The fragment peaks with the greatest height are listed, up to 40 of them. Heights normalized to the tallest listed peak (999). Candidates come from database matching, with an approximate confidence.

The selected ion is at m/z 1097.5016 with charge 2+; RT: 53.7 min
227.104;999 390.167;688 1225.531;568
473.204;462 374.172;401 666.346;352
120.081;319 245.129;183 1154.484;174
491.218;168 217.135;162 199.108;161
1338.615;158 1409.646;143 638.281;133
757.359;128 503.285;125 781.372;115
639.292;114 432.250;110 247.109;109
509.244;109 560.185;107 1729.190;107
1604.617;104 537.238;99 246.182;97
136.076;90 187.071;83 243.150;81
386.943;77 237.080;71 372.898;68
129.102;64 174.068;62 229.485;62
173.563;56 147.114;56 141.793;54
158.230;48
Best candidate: FPEYTFAIADEEDYAGEVK [firm]
Modified residues: none | Calculated mass: 2192.9790 Da | Mass error: +4.4 ppm | Cleavages seen: 14 of 18 | From protein: Protein disulfide-isomerase A4 (PDIA4, P13667) | Taxon: Homo sapiens | Neutral mass: 2192.989 Da | Residues the ladder does not order: F1-P2, D10-E12, G16-E17
Fragment ions:
| m/z | ion |
|---|---|
| 227.104 | int. PE |
| 390.167 | int. PEY |
| 1225.531 | y11 |
| 374.172 | b3 |
| 666.346 | y6 |
| 120.081 | imm. F |
| 245.129 | b2 |
| 1154.484 | y10 |
| 491.218 | int. PEYT |
| 217.135 | a2 |
| 199.108 | int. PE-CO |
| 1338.615 | y12 |
| 1409.646 | y13 |
| 638.281 | b5 |
| 503.285 | y5 |
| 781.372 | y7 |
| 432.250 | y4 |
| 509.244 | a4 |
| 537.238 | b4 |
| 246.182 | y2 |
| 136.076 | imm. Y |
| 187.071 | int. AD |
| 129.102 | y1-H2O |
| 147.114 | y1 |

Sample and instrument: The sample derives from Homo sapiens. Method used for fragmentation: HCD.